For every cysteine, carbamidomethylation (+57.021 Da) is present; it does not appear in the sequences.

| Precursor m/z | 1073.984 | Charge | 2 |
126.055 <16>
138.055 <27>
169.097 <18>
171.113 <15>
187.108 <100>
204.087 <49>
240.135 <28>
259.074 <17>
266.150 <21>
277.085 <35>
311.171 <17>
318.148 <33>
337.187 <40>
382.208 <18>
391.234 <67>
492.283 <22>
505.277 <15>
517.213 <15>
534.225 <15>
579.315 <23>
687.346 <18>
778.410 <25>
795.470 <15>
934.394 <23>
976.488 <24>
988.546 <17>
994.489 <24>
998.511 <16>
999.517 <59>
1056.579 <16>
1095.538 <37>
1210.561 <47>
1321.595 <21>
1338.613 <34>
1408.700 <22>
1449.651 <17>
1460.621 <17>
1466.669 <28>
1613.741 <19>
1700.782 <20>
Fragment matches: b2 171.113, M[Oxidation]E-H2O internal 259.074, M[Oxidation]E internal 277.085, b3 318.148, y3 391.234, y4 492.283, b5 534.225, y5 579.315, y7 778.410, y9-H2O 976.488, y9 994.489, y10 1095.538, y11 1210.561, y12-NH3 1321.595, y12 1338.613, y13-NH3 1449.651, y13 1466.669, y14 1613.741, y15 1700.782
Possible peptides:
  GIM[Oxidation]ESFQQDTSEAQSTPFK, probability 99%
Mods: oxidation on M3; Theoretical neutral mass: 2145.9525 Da; Explained intensity: 48%; Backbone bonds with an ion: 13 of 18; Species: Arabidopsis thaliana; Observed mass: 2145.953 Da

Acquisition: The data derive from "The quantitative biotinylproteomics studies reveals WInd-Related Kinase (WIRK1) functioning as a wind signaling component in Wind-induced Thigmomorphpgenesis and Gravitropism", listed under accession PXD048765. organism=Arabidopsis thaliana. Acquisition instrument: Orbitrap Fusion Lumos.